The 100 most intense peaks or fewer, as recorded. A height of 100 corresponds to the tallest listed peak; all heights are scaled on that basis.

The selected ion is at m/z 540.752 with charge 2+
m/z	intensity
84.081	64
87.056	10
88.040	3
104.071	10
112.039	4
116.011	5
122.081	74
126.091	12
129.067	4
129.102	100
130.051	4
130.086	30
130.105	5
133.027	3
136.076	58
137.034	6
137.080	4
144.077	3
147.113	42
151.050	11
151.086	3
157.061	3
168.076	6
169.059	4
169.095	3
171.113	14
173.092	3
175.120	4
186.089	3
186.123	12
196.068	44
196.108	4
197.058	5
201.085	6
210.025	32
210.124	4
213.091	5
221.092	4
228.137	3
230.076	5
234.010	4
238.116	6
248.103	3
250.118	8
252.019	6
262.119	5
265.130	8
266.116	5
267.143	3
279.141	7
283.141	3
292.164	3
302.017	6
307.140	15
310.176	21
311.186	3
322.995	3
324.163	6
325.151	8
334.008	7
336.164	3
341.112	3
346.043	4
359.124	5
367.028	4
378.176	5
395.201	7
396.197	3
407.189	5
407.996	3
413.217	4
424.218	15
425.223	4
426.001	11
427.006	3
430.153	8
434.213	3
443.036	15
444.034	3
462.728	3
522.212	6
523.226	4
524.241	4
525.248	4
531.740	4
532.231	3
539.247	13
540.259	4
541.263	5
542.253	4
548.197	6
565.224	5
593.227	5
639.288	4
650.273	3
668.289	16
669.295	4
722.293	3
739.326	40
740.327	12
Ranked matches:
1) [Acetyl]-NGKAEDNYK (confidence 0.90)
Elemental formula: C45H69N13O18
Intensity explained: 49%
Cleavages seen: 7 of 8
Observed mass: 1079.489 Da
Order not fixed by the main ion series: E5-D6
Annotated peaks: imm. K-NH3 = 84.081, imm. N = 87.056, imm. D = 88.040, a1 = 129.067, y1-H2O = 129.102, y1-NH3 = 130.086, y1-H2O+i = 130.105, imm. Y = 136.076, imm. Y+i = 137.080, y1 = 147.113, b1 = 157.061, a2 = 186.089, b2-NH3 = 197.058, y2-H2O = 292.164, y2 = 310.176, b3-H2O = 324.163, b3-NH3 = 325.151, b4-H2O = 395.201, y3-NH3 = 407.189, b4 = 413.217, y3 = 424.218, y3+i = 425.223, y7^2 = 434.213, y8^2 = 462.728, b5-H2O = 524.241, precursor-H2O^2 = 531.740, precursor-NH3^2 = 532.231, y5-H2O = 650.273, y5 = 668.289, y5+i = 669.295, y6-NH3 = 722.293, y6 = 739.326, y6+i = 740.327

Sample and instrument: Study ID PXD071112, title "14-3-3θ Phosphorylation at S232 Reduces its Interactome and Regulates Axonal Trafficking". The specimen is from Mus musculus. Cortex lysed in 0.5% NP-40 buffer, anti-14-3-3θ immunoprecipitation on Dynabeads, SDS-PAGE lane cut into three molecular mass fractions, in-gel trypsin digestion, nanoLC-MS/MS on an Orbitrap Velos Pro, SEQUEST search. Sample conditions: material: cerebral cortex; genotype: Cre control; sex: female; time: 3 months of age; extract: anti-14-3-3θ immunoprecipitation. Proteins were cut into peptides with trypsin. Instrument and fragmentation method: LTQ Orbitrap Velos, HCD.